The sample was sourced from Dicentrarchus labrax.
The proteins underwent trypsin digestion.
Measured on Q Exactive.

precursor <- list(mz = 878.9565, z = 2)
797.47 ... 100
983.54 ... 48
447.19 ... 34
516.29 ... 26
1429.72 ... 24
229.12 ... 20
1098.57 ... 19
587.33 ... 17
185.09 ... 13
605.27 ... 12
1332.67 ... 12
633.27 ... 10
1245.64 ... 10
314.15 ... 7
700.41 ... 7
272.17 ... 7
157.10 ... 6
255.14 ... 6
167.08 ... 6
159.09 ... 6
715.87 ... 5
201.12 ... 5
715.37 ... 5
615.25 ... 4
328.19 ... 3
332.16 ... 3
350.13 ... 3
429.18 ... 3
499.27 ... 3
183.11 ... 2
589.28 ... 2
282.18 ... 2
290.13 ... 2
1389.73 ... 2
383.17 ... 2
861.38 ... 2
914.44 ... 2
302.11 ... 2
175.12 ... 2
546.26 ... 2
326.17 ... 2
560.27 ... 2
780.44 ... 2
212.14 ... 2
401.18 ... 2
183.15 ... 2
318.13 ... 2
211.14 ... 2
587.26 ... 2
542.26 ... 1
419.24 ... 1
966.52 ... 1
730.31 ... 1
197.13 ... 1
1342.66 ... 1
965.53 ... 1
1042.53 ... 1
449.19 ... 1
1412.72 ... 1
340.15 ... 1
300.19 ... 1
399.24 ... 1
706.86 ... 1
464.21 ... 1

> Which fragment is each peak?
157.10 is int PS-CO; 159.09 is W immonium; 167.08 is int PS-H2O; 175.12 is y1; 183.15 is int PI-CO; 185.09 is int PS; 197.13 is int VP; 201.12 is a2; 211.14 is int PI; 229.12 is b2; 255.14 is y2-NH3; 272.17 is y2; 282.18 is int PIA; 300.19 is a3; 302.11 is int DW; 314.15 is int PSF-H2O; 328.19 is b3; 332.16 is int PSF; 350.13 is int SFD; 399.24 is y7++; 419.24 is y3; 447.19 is int PSFD; 499.27 is y4-NH3; 516.29 is y4; 587.33 is y5; 633.27 is int PSFDW; 700.41 is y6; 715.37 is y12++; 715.87 is y12++ 13C; 730.31 is int PSFDWP; 780.44 is y7-NH3; 797.47 is y7; 966.52 is y8-NH3; 983.54 is y8; 1098.57 is y9; 1245.64 is y10; 1332.67 is y11; 1429.72 is y12

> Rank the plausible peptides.
LDVPSFDWPIAPFPR 99%

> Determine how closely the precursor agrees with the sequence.
By calculation the m/z is 878.9565, which means an error of 0.0 ppm.

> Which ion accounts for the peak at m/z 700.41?
m/z 700.41: y6, the last 6 residues (IAPFPR), charge 1+.